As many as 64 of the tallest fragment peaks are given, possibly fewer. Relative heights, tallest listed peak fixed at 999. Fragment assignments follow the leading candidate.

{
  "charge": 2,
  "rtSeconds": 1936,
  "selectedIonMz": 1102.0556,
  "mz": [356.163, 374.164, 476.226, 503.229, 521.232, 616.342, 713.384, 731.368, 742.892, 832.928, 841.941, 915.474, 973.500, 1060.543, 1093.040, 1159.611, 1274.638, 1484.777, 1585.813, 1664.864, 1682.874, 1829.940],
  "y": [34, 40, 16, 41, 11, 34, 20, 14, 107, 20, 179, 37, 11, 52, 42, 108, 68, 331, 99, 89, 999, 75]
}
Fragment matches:
- y6, 616.342
- y7 +D, 731.368
- y9 +NK, 973.500
- y10 +S, 1060.543
- y11 +V, 1159.611
- y12 +D, 1274.638
- y14 +PL, 1484.777
- y14(2+), 742.892
- y15 +T, 1585.813
- y16 +P, 1682.874
- y16(2+), 841.941
- y17 +F, 1829.940
- y17(2+), 915.474
- b4, 374.164
- b5 +F, 521.232
- y16-H2O, 1664.864
- y16-H2O(2+), 832.928
- b4-H2O, 356.163
- b5-H2O, 503.229
- precursor-H2O(2+), 1093.040
Proposed peptide: ASNTFPTPLDVSNKDDVAVGR (prob. 0.99)
Calculated mass: 2202.0917 Da
Intensity explained: 99%
Precursor neutral mass: 2202.097 Da
Residues whose order the peaks leave open: A1-T4, P8-L9, N13-K14, D16-R21

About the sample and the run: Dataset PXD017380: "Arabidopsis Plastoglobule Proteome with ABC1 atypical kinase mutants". Species sampled: Arabidopsis thaliana. Experimental condition: strain: Col-0; time: 2.5 weeks growth; medium: soil, 16 hour photoperiod. The proteins underwent trypsin digestion. These spectra were measured on Q Exactive.